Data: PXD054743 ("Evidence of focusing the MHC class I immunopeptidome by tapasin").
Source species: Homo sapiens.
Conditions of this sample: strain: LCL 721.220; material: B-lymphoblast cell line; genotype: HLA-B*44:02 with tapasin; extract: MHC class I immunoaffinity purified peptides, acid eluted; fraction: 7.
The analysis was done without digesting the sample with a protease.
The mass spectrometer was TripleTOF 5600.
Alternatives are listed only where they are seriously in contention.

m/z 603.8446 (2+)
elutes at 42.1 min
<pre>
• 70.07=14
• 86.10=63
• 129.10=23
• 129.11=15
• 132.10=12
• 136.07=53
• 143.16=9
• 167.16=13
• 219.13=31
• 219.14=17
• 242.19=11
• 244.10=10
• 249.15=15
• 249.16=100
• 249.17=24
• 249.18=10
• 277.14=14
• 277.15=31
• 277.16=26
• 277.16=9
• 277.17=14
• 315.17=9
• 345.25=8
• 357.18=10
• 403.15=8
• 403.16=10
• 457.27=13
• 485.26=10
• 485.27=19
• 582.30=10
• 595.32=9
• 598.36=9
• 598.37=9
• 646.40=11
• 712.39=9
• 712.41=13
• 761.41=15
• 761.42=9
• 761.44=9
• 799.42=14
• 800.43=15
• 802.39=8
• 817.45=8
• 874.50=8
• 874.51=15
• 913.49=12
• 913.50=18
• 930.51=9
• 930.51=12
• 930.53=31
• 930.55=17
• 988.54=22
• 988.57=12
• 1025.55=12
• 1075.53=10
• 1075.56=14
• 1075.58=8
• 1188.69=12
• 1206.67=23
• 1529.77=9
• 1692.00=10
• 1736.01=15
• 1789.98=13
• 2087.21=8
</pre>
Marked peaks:
132.10 → y_1+ +L
219.13 → y_2+ +S
817.45 → y_7+
930.53 → y_8+ +I
277.16 → b_2+ +YI
646.40 → b_5+ +IKQ
761.42 → b_6+ +D
874.51 → b_7+ +I
988.54 → b_8+ +N
1075.58 → b_9+ +S
315.17 → y_3-H2O+
799.42 → y_7-H2O+
800.43 → y_7-NH3+
913.50 → y_8-NH3+
249.16 → a_2+
595.32 → p-NH3++
242.19 → int. IK
244.10 → int. QD
357.18 → int. QDI
485.27 → int. IKQD
86.10 → Imm-L/I
136.07 → Imm-Y
Peptide: YIIKQDINSL - 0.99
Mods: none
Mass error: +7.5 ppm
Explained intensity: 48%
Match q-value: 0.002
Precursor neutral mass: 1205.675 Da
Stretches of unproven order: Y1-I2, K4-Q5